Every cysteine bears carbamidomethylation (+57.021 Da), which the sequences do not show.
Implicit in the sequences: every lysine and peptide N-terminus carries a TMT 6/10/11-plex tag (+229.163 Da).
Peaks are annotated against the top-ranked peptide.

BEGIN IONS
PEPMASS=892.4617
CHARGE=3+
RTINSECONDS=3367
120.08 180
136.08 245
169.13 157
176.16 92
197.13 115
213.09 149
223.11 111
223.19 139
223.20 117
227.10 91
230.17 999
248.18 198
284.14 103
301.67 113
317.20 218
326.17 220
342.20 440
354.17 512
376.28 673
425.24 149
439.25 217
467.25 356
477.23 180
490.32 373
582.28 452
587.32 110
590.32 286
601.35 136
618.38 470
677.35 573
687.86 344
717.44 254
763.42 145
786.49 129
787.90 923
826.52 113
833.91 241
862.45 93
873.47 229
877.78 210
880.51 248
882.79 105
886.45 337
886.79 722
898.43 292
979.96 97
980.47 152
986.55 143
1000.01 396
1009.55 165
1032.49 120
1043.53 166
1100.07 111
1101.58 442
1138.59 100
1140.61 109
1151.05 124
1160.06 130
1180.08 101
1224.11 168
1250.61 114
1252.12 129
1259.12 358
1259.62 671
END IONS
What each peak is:
230.17	cleaved tag
787.90	y11^2
886.79	p-NH3^3
376.28	y1
677.35	b4
618.38	y3
1101.58	b8
1000.01	y15^2
490.32	y2
886.45	p-H2O^3
590.32	b3
717.44	y4
880.51	y5
136.08	immonium Y
873.47	b6
317.20	b1
477.23	b2
1043.53	y16^2
1009.55	y6
169.13	internal PV-CO
425.24	internal PVLD
986.55	b7
601.35	y3-NH3
197.13	internal PV
1100.07	y17^2
1180.08	y18^2
1138.59	y7
Candidate: SCLSPVLDAETLEEYVQNK + a sodium ion in place of a proton (+21.982 Da) (site open) (prob. 90%)
Measured neutral mass: 2674.363 Da

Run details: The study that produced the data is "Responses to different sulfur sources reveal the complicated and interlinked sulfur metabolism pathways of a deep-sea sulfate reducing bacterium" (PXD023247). Material from Oceanidesulfovibrio marinus was analysed. Recorded for this sample: run type: fraction series; strain: CS1; material: cells. Peptides were generated by digestion with trypsin. Mass spectrometer Q Exactive Plus, fragmentation HCD.